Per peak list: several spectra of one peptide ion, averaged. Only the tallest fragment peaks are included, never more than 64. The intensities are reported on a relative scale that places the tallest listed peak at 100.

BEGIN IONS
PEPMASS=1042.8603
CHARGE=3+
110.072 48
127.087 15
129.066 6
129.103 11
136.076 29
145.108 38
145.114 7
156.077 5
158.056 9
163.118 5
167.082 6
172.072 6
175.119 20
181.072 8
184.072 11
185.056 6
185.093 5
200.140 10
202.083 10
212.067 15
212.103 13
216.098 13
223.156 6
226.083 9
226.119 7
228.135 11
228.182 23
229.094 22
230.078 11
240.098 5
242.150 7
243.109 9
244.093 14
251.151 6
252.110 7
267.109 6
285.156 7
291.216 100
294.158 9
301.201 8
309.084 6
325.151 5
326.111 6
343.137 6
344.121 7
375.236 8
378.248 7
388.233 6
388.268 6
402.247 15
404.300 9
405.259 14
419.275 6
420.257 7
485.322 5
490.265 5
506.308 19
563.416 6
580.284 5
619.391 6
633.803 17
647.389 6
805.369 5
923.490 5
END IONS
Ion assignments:
y1+ +K(+144.10) 291.216
y2+ +Q 419.275
y3+ +S 506.308
y4+ +I 619.391
b5+ 923.490
b8++ +NND 633.803
b11++ +LDD 805.369
y2-NH3+ 402.247
internal DNN 344.121
immonium Y 136.076
intact tag 145.108
Best match: (+144.10)-NK(+144.10)NYDNNDLDDTNSIQLNQISQK(+144.10)
ID confidence: 0.90
Also possible: none
Formula: C122[13C]9H212N37[15N]3O48; Matched intensity: 33%; Cleavages seen: 7 of 22

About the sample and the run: The sample analysed here came from Plasmodium falciparum. How were the ions fragmented? By HCD.